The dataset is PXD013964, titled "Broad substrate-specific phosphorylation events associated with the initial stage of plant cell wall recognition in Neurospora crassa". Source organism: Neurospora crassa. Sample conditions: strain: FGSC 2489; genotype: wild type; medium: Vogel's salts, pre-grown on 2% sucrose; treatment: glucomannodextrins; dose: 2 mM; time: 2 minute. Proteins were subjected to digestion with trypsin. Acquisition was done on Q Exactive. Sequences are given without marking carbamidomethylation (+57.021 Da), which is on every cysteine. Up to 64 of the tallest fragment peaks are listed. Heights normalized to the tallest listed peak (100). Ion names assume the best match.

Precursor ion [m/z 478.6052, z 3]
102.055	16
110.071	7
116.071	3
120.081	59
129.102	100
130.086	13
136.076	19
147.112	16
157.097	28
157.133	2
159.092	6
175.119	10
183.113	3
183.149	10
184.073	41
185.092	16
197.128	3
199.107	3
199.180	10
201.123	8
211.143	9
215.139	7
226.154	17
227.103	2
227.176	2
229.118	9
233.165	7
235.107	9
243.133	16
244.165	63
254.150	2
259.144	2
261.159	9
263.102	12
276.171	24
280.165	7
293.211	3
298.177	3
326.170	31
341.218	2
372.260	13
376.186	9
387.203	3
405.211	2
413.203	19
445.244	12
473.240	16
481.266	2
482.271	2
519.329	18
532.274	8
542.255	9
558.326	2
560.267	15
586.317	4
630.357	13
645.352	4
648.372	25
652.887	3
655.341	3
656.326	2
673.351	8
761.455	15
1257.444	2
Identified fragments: 147.112: y1 +K | 244.165: y2 +P | 372.260: y3 +K | 519.329: y4 +F | 648.372: y5 +E | 761.455: y6 +L | 185.092: b2 +SP | 298.177: b3 +L | 413.203: b4 +D | 560.267: b5 +F | 673.351: b6 +L | 129.102: y1-H2O | 130.086: y1-NH3 | 226.154: y2-H2O | 630.357: y5-H2O | 280.165: b3-H2O | 542.255: b5-H2O | 655.341: b6-H2O | 157.097: a2 | 532.274: a5 | 183.149: int(PL-CO) | 199.180: int(LL-CO) | 201.123: int(LD-CO) | 211.143: int(PL) | 215.139: int(LE-CO) | 227.176: int(LL) | 229.118: int(LD) | 233.165: int(FL-CO) | 235.107: int(DF-CO) | 243.133: int(LE) | 261.159: int(FL) | 263.102: int(DF) | 276.171: int(FK) | 326.170: int(PLD) | 376.186: int(LDF) | 387.203: int(EFK-H2O) | 405.211: int(EFK) | 473.240: int(PLDF) | 102.055: imm. E | 120.081: imm. F
Candidates, best first:
  SPLDFLLEFKPK [near certain]
Modified residues: none
Chemical formula: C70H108N14O18
Calculated mass: 1432.7966 Da
Error: -2.0 ppm
Bond coverage: 10 of 11
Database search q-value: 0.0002
Source protein: Inositol-pentakisphosphate 2-kinase (NCU00358, Q7RZK8)
Protein positions: 145-156
Order not shown by the fragments: S1-P2